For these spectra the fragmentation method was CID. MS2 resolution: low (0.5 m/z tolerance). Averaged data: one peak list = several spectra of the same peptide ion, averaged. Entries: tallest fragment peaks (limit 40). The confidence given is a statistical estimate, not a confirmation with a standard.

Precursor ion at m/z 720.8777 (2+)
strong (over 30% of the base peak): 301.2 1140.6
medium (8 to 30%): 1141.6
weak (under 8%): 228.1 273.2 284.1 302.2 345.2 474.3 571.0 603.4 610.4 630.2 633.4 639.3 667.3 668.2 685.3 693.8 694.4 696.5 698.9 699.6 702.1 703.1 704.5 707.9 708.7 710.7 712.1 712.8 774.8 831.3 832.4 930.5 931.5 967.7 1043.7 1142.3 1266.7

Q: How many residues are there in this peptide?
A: 12 residues.

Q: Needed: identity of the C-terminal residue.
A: It is arginine (R).

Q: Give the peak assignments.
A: y3 +GIR (345.2) | y4 +E (474.3) | y7 +DLE (831.3) | y8 +V (930.5) | y10 +PI (1140.6) | y10(2+) (571.0) | b2 +YH (301.2) | b2-NH3 (284.1) | p-H2O(2+) (712.1) | y7 M+1 (832.4) | y8 M+1 (931.5) | y10 M+1 (1141.6)

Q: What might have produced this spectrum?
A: YHPIVDLEEGIR
Confidence: 99%
Alternatives: none

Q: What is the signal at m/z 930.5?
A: The peak at m/z 930.5 belongs to y8, i.e. the last 8 residues (VDLEEGIR), charge 1+.

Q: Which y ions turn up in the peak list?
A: y3, y4, y7, y8 and y10.

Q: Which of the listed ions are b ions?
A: b2.

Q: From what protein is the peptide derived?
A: Sterol-4-alpha-carboxylate 3-dehydrogenase erg26, decarboxylating (erg26, O43050), residues 317 to 328.